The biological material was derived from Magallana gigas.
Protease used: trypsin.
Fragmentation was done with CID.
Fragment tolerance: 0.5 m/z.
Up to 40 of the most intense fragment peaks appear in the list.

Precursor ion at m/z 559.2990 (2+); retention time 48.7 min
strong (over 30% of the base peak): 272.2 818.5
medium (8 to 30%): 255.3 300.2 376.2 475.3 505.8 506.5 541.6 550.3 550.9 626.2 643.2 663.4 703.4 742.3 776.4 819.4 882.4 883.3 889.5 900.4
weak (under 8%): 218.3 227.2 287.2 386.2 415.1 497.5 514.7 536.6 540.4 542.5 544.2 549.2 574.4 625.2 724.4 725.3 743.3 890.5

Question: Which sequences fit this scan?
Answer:
#1 WIDEVVGTKA (99%)

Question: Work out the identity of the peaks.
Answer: 218.3 -> y(2)+ | 376.2 -> y(4)+ | 475.3 -> y(5)+ | 574.4 -> y(6)+ | 703.4 -> y(7)+ | 818.5 -> y(8)+ | 300.2 -> b(2)+ | 415.1 -> b(3)+ | 544.2 -> b(4)+ | 643.2 -> b(5)+ | 742.3 -> b(6)+ | 900.4 -> b(8)+ | 514.7 -> b(9)++ | 625.2 -> b(5)-H2O+ | 724.4 -> b(6)-H2O+ | 882.4 -> b(8)-H2O+ | 272.2 -> a(2)+ | 550.3 -> precursor-H2O++ | 743.3 -> b(6)+ isotope | 819.4 -> y(8)+ isotope

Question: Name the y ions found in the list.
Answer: y2, y4, y5, y6, y7 and y8.

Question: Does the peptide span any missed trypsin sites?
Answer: Missed cleavage count: 1; located after K9.